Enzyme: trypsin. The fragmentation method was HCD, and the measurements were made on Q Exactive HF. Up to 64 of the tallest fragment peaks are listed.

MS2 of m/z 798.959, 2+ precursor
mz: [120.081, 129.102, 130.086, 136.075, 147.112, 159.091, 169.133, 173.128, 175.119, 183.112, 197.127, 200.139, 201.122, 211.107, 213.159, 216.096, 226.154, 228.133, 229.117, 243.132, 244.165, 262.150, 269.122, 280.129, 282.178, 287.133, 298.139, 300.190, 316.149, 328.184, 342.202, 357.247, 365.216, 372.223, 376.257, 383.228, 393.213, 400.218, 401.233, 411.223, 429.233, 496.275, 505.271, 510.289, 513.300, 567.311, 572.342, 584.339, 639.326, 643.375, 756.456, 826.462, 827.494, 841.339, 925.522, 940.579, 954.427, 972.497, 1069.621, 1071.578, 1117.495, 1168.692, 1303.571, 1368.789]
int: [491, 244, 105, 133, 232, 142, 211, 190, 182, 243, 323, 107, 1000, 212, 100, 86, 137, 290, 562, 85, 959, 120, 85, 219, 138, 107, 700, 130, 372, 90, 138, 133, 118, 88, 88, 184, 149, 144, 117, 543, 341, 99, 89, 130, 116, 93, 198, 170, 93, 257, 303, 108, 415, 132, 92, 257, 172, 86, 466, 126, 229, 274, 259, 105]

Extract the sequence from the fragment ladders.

The precursor has m/z 798.959 and charge 2+, which gives a neutral mass of 1595.903 Da.

The y ladder begins at 19.018 (water plus a proton) and is read from the C-terminus:
y1 147.112: +128.094 = K
y2 244.165: +97.053 = P
y3 357.247: +113.082 = L/I
y5 572.342: +215.095 = maybe N + T, or Q + S; order not shown
y6 643.375: +71.033 = A
y7 756.456: +113.081 = L/I
y8 827.494: +71.038 = A
y9 940.579: +113.085 = L/I
y10 1069.621: +129.042 = E
y11 1168.692: +99.071 = V
From the last y ion to the whole peptide (MH+): 428.22 = residues not identified by this step

Series: b; read from: N-terminus; start: a proton (1.007):
b2 229.117: +228.110 = maybe D + L/I, or E + V, or M + P; order not shown
b3 316.149: +87.032 = S
b4 429.233: +113.084 = L/I

From these steps alone: [228.110]SLVELALA[215.095]LPK. Mass does not tell L from I, so L stands for either.

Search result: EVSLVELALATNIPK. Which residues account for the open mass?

EV accounts for the 228.110 gap (calc. 228.111).
TN accounts for the 215.095 gap (calc. 215.091).
Peptide mass: 1595.913 Da (calculated).

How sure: secure
Fragment ions:
- 129.102: y1-H2O
- 130.086: y1-NH3
- 147.112: y1
- 200.139: int. NI-CO
- 201.122: a2
- 211.107: b2-H2O
- 213.159: int. LV
- 216.096: int. TN
- 226.154: y2-H2O
- 228.133: int. NI
- 229.117: b2
- 243.132: int. EL
- 244.165: y2
- 269.122: int. ATN-H2O
- 282.178: int. VSL-H2O
- 287.133: int. ATN
- 298.139: b3-H2O
- 300.190: int. VSL
- 316.149: b3
- 342.202: int. LVE
- 357.247: y3
- 400.218: int. LATN
- 411.223: b4-H2O
- 429.233: b4
- 510.289: b5-H2O
- 572.342: y5
- 639.326: b6-H2O
- 643.375: y6
- 756.456: y7
- 827.494: y8
- 940.579: y9
- 1069.621: y10
- 1168.692: y11